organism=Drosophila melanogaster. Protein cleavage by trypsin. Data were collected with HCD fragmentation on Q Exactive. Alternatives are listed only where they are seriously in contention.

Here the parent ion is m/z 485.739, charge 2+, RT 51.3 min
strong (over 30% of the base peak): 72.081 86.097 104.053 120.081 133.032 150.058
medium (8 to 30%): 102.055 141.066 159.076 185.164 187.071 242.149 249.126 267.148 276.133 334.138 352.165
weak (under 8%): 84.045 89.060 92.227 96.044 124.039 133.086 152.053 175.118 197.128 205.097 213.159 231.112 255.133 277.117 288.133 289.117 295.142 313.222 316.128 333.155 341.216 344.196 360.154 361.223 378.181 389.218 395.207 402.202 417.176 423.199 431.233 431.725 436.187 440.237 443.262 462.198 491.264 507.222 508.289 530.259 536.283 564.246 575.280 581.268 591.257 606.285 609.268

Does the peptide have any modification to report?
None.

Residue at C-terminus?
Methionine, written M.

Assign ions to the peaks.
* 150.058 = y_1
* 249.126 = y_2
* 187.071 = b_2
* 334.138 = b_3
* 609.268 = b_6
* 316.128 = b_3-H2O
* 591.257 = b_6-H2O
* 159.076 = a_2
* 581.268 = a_6
* 185.164 = int LV-CO
* 205.097 = int FG
* 213.159 = int LV
* 242.149 = int GAL
* 267.148 = int FF-CO
* 276.133 = int FGA
* 277.117 = int EF
* 295.142 = int FF
* 341.216 = int GALV
* 352.165 = int FFG
* 389.218 = int FGAL
* 423.199 = int FFGA
* 72.081 = V immonium
* 84.045 = E-H2O immonium
* 86.097 = L/I immonium
* 102.055 = E immonium
* 104.053 = M immonium
* 120.081 = F immonium

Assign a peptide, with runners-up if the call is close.
GEFFGALVM (prob. 0.95)

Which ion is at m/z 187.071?
What appears at m/z 187.071 is b_2, namely the first 2 residues (GE), charge 1+.

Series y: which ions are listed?
y1 and y2.

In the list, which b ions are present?
b2, b3 and b6.

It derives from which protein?
Larval serum protein 1 beta chain (Lsp1beta, P11996), residues 92 to 100.